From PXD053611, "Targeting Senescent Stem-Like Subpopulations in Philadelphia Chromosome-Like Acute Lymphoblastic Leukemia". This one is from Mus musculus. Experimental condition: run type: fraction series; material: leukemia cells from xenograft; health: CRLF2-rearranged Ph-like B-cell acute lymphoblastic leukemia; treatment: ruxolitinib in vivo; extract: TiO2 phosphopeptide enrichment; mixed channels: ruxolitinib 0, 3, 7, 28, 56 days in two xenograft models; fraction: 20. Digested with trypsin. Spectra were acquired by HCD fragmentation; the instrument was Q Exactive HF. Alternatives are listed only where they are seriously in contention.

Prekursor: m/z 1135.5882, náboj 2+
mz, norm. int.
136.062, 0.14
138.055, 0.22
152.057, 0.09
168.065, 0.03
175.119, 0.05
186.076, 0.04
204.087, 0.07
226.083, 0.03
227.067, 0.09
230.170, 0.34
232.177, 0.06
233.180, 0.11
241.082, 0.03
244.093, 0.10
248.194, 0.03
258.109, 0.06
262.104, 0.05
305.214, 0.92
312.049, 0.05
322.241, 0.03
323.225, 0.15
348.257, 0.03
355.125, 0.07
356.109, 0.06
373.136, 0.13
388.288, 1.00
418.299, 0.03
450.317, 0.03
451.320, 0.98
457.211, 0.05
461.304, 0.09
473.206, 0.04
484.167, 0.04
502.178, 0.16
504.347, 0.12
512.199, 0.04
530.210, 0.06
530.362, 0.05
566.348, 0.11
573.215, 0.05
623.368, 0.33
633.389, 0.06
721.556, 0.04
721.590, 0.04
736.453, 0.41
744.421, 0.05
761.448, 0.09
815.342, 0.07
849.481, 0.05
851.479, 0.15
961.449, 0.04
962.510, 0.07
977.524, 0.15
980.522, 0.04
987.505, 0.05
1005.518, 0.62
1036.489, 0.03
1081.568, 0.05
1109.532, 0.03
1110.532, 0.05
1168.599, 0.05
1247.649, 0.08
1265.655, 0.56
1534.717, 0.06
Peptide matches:
1. [Acetyl]-SDQEAK[TMTpro]PSTEDLGDK[TMTpro] (prob. 99%)
Modifications: acetylation on the N-terminus, a TMTpro tag on K6 and a TMTpro tag on K15 | Formula: C83[13C]14H158N20[15N]4O37 | Monoisotopic mass: 2269.1571 Da | Error: +2.1 ppm | Backbone bonds with an ion: 12 of 14 | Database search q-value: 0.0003 | Measured neutral mass: 2269.162 Da
Ions assigned:
| m/z | ion |
|---|---|
| 227.067 | b2-H2O+ |
| 244.093 | internal DQ |
| 258.109 | internal QE |
| 305.214 | intact tag |
| 355.125 | b3-H2O+ |
| 356.109 | b3-NH3+ |
| 373.136 | b3+ |
| 451.320 | y1+ |
| 484.167 | b4-H2O+ |
| 502.178 | b4+ |
| 504.347 | internal AK[TMTpro] |
| 530.210 | internal PSTED |
| 530.362 | internal K[TMTpro]P |
| 566.348 | y2+ |
| 573.215 | b5+ |
| 623.368 | y3+ |
| 633.389 | internal EAK[TMTpro] |
| 736.453 | y4+ |
| 761.448 | internal QEAK[TMTpro] |
| 849.481 | y10++ |
| 851.479 | y5+ |
| 962.510 | y6-H2O+ |
| 977.524 | a6+ |
| 980.522 | y6+ |
| 987.505 | b6-H2O+ |
| 1005.518 | b6+ |
| 1081.568 | y7+ |
| 1168.599 | y8+ |
| 1247.649 | y9-H2O+ |
| 1265.655 | y9+ |
| 1534.717 | b11+ |